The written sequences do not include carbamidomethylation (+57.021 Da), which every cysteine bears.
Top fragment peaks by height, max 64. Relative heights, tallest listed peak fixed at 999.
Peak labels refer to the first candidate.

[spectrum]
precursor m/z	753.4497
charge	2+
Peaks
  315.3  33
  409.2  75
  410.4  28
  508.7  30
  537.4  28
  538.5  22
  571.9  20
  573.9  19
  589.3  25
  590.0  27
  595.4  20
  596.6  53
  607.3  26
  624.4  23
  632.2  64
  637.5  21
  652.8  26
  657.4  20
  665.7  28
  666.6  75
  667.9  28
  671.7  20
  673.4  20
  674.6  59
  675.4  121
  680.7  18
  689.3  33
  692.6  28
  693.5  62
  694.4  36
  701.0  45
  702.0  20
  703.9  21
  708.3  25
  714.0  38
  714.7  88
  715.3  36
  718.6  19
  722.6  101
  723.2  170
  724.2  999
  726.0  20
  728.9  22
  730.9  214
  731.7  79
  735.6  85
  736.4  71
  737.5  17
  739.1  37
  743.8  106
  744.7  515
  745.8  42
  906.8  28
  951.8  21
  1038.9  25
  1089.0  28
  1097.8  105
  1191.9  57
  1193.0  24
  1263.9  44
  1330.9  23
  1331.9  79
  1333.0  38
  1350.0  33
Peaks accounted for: none
Best candidate: unknown

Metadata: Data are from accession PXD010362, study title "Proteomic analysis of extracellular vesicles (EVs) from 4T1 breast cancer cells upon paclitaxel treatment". The sample material stems from Mus musculus. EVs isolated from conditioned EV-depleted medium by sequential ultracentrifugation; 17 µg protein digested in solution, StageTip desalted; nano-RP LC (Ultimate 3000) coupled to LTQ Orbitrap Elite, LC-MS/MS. The measurements were made on LTQ Orbitrap Elite. Fragment masses are of low resolution, good to about 0.5 m/z.